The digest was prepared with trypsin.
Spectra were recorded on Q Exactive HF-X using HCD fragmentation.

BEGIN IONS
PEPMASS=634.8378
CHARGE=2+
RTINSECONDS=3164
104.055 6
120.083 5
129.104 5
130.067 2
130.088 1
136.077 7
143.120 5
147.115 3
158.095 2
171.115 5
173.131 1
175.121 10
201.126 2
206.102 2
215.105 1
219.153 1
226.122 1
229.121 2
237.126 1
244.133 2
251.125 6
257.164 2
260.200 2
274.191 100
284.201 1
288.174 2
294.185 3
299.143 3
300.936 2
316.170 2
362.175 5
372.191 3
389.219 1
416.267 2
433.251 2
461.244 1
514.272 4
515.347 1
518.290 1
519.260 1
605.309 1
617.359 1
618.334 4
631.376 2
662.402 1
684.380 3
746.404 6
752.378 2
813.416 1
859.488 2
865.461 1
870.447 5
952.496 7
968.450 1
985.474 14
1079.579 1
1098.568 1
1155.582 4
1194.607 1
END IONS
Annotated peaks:
mz,ion
985.47,y9+
136.08,Y immonium
120.08,F immonium
870.45,y8+
143.12,a2+
129.10,y1-H2O+
171.12,b2+
514.27,y4+
1155.58,y11+
684.38,y6+
294.19,y2+
147.12,y1+
130.09,y1-NH3+
1098.57,y10+
284.20,b3+
968.45,y9-NH3+
Likeliest peptide: LGIN(deam)GEGIGYFK (near certain)
Molecular formula: C59H89N13O18 | Calculated mass: 1267.6449 Da | Measured neutral mass: 1267.661 Da | Order taken from the database: G5-E6, G7-I8, G9-Y10